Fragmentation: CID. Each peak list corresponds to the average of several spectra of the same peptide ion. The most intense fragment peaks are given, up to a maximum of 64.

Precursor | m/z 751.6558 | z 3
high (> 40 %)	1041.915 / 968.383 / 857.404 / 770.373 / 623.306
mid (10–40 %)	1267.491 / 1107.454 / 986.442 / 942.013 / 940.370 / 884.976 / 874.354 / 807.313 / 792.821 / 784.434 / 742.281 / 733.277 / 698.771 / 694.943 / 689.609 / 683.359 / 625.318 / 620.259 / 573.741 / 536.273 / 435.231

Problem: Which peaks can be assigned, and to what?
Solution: 435.231 [y3 +YPR], 536.273 [y4 +T], 623.306 [y5 +S], 770.373 [y6 +F], 857.404 [y7 +S], 986.442 [y8 +E], 573.741 [y9^2 +C[Carbamidomethyl]], 792.821 [y12^2 +HDW], 874.354 [y13^2 +Y], 968.383 [y15^2 +GM], 1041.915 [y16^2 +F], 694.943 [y16^3], 1107.454 [b9], 1267.491 [b10 +C[Carbamidomethyl]], 698.771 [b11^2 +E], 742.281 [b12^2 +S], 733.277 [b12-H2O^2]

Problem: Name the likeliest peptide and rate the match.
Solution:
- GLFGMYHDWC[Carbamidomethyl]ESFSTYPR	0.99